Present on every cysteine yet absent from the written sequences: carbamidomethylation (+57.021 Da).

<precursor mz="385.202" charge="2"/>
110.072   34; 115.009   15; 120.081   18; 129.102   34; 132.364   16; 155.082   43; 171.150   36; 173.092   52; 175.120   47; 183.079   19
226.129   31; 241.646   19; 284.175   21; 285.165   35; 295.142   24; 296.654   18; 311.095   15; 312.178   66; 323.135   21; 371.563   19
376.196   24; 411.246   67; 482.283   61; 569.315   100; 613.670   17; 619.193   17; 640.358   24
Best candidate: EASAVHR
Assignment confidence: near certain, 99%
Modified residues: none | Calculated mass: 768.3879 Da | Backbone bonds with an ion: 6 of 6 | Species: Homo sapiens | Observed mass: 768.389 Da | Termini: one end was not made by the enzyme | Residues the ladder does not order: none
Matched peaks:
  110.072 imm H
  173.092 a2
  175.120 y1
  183.079 b2-H2O
  241.646 y4++
  285.165 y5++
  312.178 y2
  376.196 prec-H2O++
  411.246 y3
  482.283 y4
  569.315 y5
  640.358 y6

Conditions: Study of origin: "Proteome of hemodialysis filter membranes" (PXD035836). Sample species: Homo sapiens. Sample details: material: hemodialysis membrane eluate; clinical group: end stage renal disease; treatment: hemodialysis; extract: chaotropic buffer elution; time: day 9; method: Orbitrap Exploris 480 with FAIMS. Enzymatic digestion was performed using trypsin. Fragmentation | HCD.